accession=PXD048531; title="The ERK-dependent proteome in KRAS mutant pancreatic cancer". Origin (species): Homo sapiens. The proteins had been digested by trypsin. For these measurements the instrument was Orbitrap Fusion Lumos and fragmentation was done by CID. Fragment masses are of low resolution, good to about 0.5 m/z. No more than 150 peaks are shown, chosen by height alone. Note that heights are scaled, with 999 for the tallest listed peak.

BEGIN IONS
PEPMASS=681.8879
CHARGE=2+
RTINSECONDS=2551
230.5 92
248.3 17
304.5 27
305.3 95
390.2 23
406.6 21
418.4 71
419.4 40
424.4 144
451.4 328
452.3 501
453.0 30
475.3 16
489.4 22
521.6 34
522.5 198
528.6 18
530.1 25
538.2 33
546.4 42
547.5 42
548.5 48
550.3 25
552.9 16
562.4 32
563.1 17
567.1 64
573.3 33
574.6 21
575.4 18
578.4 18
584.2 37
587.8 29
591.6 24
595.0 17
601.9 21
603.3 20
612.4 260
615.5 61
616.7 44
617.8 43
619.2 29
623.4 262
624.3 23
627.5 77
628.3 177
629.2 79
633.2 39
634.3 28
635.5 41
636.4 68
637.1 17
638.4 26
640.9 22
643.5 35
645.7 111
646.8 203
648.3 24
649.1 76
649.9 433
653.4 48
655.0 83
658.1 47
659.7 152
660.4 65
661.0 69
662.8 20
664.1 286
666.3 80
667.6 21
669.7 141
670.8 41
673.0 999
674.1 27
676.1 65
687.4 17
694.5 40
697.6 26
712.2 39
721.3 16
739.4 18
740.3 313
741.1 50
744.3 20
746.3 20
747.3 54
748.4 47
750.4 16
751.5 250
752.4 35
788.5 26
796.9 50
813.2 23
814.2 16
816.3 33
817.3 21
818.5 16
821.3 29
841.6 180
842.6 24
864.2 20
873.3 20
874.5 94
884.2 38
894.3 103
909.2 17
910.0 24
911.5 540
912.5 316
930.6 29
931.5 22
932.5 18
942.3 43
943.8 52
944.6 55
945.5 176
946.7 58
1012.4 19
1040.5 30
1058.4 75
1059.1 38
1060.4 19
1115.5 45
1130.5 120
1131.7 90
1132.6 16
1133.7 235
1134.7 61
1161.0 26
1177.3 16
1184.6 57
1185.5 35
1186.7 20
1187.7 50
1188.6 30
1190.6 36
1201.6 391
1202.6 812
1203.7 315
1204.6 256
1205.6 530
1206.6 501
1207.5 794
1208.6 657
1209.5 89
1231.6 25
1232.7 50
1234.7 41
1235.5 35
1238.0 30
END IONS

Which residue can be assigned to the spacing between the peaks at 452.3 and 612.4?
Peak-to-peak difference 160.1; matches cysteine (C) with carbamidomethylation, residue mass 160.0.

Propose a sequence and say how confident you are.
(+304.21)-FC(+57.02)GATAK(+304.21)
Certainty: near certain
Not ruled out: none

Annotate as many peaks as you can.
673.0 precursor-H2O++ | 911.5 y(6) | 452.3 b(1) | 451.4 y(1) | 740.3 b(4) | 623.4 y(3) | 612.4 b(2) | 751.5 y(5) | 522.5 y(2) | 841.6 b(5) | 424.4 a(1) | 741.1 b(4) M+1 | 694.5 y(4) | 752.4 y(5) M+1 | 842.6 b(5) M+1 | 624.3 y(3) M+1

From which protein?
Adhesion G-protein coupled receptor G6 (ADGRG6, Q86SQ4), residues 110 to 116.

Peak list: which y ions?
y1, y2, y3, y4, y5 and y6.

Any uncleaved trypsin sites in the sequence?
None.